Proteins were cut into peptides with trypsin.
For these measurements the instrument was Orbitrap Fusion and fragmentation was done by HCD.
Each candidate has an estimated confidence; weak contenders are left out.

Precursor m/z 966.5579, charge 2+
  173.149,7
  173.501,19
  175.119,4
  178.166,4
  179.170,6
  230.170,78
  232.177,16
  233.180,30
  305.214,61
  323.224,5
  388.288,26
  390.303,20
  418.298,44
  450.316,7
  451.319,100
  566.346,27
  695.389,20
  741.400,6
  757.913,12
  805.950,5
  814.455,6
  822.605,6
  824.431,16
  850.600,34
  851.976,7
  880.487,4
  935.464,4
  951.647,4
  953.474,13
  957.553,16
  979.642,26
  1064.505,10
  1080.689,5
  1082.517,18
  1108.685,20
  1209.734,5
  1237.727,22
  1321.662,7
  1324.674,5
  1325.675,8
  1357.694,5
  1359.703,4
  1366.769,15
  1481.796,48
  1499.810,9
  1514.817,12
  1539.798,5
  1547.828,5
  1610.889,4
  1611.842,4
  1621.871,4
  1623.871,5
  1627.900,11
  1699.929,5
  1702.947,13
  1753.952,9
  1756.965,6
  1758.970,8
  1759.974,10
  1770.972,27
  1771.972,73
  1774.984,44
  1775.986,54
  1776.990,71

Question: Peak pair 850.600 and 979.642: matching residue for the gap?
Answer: The gap is 129.042, which matches glutamate (E), residue mass 129.043.

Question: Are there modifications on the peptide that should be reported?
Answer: Reportable modification: yes; a TMTpro tag on the N-terminus, a TMTpro tag on K2 and a TMTpro tag on K8.

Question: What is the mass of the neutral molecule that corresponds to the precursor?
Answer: Take the m/z, subtract 1.00728, multiply what remains by 2, and you get 1931.101 Da.

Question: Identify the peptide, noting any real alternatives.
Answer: (tmtpro)-LK(tmtpro)EEEEDK(tmtpro)
Assignment confidence: 99%
Close rivals: -

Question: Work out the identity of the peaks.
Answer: cleaved tag at 305.214, a1 at 390.303, b1 at 418.298, y1 at 451.319, y2 at 566.346, y3 at 695.389, b7++ at 741.400, y7++ at 757.913, a2 at 822.605, y4 at 824.431, b2 at 850.600, y5-H2O at 935.464, a3 at 951.647, y5 at 953.474, p-H2O++ at 957.553, b3 at 979.642, y6-H2O at 1064.505, a4 at 1080.689, y6 at 1082.517, b4 at 1108.685, a5 at 1209.734, b5 at 1237.727, b6 at 1366.769, b7 at 1481.796, y7 at 1514.817